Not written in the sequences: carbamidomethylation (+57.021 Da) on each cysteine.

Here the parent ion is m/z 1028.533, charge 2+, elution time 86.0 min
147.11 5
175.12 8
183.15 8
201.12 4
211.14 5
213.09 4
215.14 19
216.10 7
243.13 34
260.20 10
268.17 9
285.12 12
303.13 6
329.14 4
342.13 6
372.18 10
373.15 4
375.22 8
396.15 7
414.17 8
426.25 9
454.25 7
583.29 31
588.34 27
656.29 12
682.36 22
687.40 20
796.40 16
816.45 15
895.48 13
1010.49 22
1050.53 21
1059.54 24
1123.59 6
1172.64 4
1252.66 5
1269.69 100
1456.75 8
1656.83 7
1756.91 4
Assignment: IEETNSLPLGWEVNVDLK [99%]
PTMs: none
Calculated mass: 2055.0524 Da
Intensity explained: 75%
Backbone bonds with an ion: 11 of 17
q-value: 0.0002
Stretches of unproven order: I1-E2, T4-L7, G10-W11, N14-V15
What each peak is: y1 +K = 147.11 | y2 +L = 260.20 | y3 +D = 375.22 | y5 +NV = 588.34 | y6 +V = 687.40 | y7 +E = 816.45 | y9 +GW = 1059.54 | y10 +L = 1172.64 | y11 +P = 1269.69 | b2 +IE = 243.13 | b3 +E = 372.18 | y11-NH3 = 1252.66 | b6-H2O = 656.29 | a2 = 215.14 | internal LP-CO = 183.15 | internal SL = 201.12 | internal LP = 211.14 | internal TN = 216.10 | internal PLG = 268.17 | internal TNS-H2O = 285.12 | internal TNS = 303.13 | internal NVD = 329.14 | internal GWE = 373.15 | internal PLGW = 454.25 | internal PLGWE = 583.29 | internal PLGWEV = 682.36

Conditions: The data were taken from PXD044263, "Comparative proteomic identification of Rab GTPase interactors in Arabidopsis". This sample is of Arabidopsis thaliana origin. The sample: strain: Col-0; material: roots; treatment: naphthyl acetic acid; dose: 5 µM; time: 3 days after treatment (17 days growth); medium: 0.3x Murashige and Skoog, 1% sucrose, liquid; extract: anti-GFP co-immunoprecipitation of crosslinked microsomes. Proteins were digested with trypsin. The instrument was Q Exactive.